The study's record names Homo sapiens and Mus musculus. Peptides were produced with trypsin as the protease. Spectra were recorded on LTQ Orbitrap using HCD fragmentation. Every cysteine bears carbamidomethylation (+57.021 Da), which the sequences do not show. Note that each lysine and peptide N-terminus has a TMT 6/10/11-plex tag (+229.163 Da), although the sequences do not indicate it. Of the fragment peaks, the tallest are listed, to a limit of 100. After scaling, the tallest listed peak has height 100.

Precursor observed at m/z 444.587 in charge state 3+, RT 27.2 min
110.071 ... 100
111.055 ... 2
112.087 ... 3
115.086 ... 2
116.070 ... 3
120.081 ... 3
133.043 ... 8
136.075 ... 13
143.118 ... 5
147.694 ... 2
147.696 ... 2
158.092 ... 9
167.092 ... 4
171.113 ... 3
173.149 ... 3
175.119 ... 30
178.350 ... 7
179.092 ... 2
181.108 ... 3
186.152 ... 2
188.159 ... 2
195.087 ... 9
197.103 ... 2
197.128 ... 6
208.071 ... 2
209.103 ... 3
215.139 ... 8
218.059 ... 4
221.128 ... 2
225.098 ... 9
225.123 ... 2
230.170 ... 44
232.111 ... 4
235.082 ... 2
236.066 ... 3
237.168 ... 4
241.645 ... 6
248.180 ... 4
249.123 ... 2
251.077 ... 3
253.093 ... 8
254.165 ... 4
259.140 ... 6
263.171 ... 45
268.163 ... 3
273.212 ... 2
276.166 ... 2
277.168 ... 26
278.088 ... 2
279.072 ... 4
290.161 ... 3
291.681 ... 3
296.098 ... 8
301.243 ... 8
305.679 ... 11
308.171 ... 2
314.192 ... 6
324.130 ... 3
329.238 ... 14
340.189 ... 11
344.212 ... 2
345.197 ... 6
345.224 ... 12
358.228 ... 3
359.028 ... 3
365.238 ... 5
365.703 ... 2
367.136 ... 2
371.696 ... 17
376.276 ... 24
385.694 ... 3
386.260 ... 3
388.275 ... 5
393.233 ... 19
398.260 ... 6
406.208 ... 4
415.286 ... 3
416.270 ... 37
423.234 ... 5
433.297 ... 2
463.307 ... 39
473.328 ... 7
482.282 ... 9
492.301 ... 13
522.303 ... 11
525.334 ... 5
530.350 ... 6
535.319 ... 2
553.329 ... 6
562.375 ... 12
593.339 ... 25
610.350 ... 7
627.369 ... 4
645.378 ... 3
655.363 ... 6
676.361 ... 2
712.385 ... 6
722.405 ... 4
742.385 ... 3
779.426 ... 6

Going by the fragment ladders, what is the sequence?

Precursor record: m/z 444.587 | charge 3+ | neutral mass 1330.739 Da.

Take water plus a proton (19.018) as the start and read the y series from the C-terminus:
y1 376.276: +357.258 = K(+229.16)
y2 463.307: +87.031 = S
y3 562.375: +99.068 = V
y4 722.405: +160.030 = C(+57.02)
y5 779.426: +57.021 = G
Step from the last y ion to MH+: 552.32 = a gap that may be H + W, after taking off the terminal +229.16 (this step gives no order)

b ions read from the N-terminal end; the starting point is a proton (1.007):
b1 329.238: +328.231 = V with the terminal +229.16
b2 416.270: +87.032 = S
b3 553.329: +137.059 = H
b4 610.350: +57.021 = G

Answer: the peptide is VSHGCVSK, with calculated mass 1330.743 Da.

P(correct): 0.99
What each peak is: 376.276 is y1 +K, 463.307 is y2 +S, 562.375 is y3 +V, 722.405 is y4 +C, 779.426 is y5 +G, 329.238 is b1 +V, 416.270 is b2 +S, 553.329 is b3 +H, 277.168 is b3++, 610.350 is b4 +G, 305.679 is b4++, 385.694 is b5++ +C, 398.260 is b2-H2O, 535.319 is b3-H2O, 268.163 is b3-H2O++, 301.243 is a1, 388.275 is a2, 525.334 is a3, 110.071 is H immonium, 133.043 is C(cam) immonium, 230.170 is whole tag